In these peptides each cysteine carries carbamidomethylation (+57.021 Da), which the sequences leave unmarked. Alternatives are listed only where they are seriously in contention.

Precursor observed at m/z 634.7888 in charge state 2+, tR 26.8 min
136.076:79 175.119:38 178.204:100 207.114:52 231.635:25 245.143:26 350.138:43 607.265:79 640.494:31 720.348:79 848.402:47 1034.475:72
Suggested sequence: YADAQLSCQGR (confidence 0.99)
Modified residues: only the fixed ones
Formula: C51H81N17O19S
Theoretical neutral mass: 1267.5615 Da
Matched intensity: 73%
Order not shown by the fragments: Y1-A2, S7-G10
Interpreted peaks:
720.348  y6
136.076  imm(Y)
607.265  y5
1034.475  y9
207.114  a2
848.402  y7
350.138  b3
175.119  y1

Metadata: Species sampled: Macaca mulatta. Sample conditions: material: depleted plasma; health: cortical injury of primary motor cortex; time: 14 days after injury (before second infusion). Digestion protease: trypsin. Precursors were fragmented using HCD; instrument: Orbitrap Fusion Lumos.